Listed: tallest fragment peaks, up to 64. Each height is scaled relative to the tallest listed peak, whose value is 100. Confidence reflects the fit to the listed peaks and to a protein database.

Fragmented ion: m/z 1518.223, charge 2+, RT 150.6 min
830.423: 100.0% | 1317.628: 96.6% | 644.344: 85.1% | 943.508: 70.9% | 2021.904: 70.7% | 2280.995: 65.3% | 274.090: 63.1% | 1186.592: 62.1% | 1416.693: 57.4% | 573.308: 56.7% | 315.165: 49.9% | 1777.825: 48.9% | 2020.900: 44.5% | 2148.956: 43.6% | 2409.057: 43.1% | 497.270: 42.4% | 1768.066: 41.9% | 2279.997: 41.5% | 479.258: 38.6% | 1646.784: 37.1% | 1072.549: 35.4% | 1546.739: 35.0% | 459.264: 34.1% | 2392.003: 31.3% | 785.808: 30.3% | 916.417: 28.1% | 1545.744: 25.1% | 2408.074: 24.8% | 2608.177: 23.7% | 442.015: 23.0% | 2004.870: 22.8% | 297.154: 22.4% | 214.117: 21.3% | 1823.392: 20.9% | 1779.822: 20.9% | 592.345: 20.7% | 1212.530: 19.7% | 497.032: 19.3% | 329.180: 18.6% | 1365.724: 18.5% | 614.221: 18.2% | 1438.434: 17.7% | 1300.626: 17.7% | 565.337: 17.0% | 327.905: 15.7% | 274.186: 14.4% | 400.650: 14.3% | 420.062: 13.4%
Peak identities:
ion	m/z
y7	830.423
y11	1317.628
y6	644.344
y8	943.508
y17 iso1	2021.904
y19 iso1	2280.995
y10	1186.592
y12	1416.693
y5	573.308
b3	315.165
y15	1777.825
y17	2020.900
y18	2148.956
y20 iso1	2409.057
b5-H2O	497.270
y19	2279.997
y14	1646.784
y9	1072.549
y13 iso1	1546.739
y4	459.264
y13	1545.744
y20	2408.074
y22	2608.177
b3-H2O	297.154
b2	214.117
int. NTL	329.180
y2	274.186
Possible sequences:
* VNTLSIQMQNEMTEVMNELWANNAVR, 99%
Theoretical neutral mass: 3034.4311 Da
Bonds covered: 20 of 25
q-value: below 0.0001
Protein's organism: Sparus aurata
Observed mass: 3034.431 Da
Order not shown by the fragments: V1-N2, S5-I6, N10-E11, N23-A24, V25-R26

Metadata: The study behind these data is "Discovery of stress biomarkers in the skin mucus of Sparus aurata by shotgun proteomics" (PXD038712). Sample organism: Sparus aurata. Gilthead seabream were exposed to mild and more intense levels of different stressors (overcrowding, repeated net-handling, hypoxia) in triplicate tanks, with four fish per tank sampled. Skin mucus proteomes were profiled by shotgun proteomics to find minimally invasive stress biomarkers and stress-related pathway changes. Experimental condition: material: skin mucus; treatment: hypoxia. Peptides were generated by digestion with trypsin. Run on Q Exactive.